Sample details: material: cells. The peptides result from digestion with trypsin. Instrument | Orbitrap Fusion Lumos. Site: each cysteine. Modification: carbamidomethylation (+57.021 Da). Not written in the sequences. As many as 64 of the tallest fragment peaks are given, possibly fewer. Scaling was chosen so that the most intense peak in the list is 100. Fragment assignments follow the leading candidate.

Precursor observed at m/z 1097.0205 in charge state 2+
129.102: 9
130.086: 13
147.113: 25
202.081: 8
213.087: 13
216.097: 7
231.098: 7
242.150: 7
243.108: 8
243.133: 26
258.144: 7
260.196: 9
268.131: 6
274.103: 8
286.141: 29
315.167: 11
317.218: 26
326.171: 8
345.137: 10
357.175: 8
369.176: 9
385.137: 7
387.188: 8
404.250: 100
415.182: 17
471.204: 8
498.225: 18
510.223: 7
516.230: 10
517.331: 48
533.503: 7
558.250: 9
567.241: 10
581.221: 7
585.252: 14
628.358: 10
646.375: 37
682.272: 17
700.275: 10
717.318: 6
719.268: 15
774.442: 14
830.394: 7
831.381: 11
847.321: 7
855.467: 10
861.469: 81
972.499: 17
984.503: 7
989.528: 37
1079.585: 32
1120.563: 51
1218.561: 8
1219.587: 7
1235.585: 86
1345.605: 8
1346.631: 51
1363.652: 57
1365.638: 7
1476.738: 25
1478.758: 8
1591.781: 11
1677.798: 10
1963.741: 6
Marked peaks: y1-H2O 129.10, y1-NH3 130.09, y1 147.11, internal-SN 202.08, internal-ET-H2O 213.09, internal-QS 216.10, internal-ET 231.10, internal-LQ 242.15, internal-LE 243.13, a3 258.14, y2 260.20, b3-H2O 268.13, b3 286.14, internal-SNL 315.17, y3 317.22, internal-SQE 345.14, internal-LQD 357.18, a4 387.19, y4 404.25, b4 415.18, b5-H2O 498.23, b5 516.23, y5 517.33, b6-H2O 585.25, y6-H2O 628.36, y6 646.38, b7-NH3 700.28, y7 774.44, b8 830.39, y8 861.47, y9-NH3 972.50, y9 989.53, y10 1120.56, y11-NH3 1218.56, y11 1235.59, y12-NH3 1346.63, y12 1363.65, y13 1476.74, y15 1677.80
Match: GDLETSNLQDMQSQEISGLK, 0.99
Modifications: none
Molecular formula: C89H149N25O37S
Bond coverage: 16 of 19
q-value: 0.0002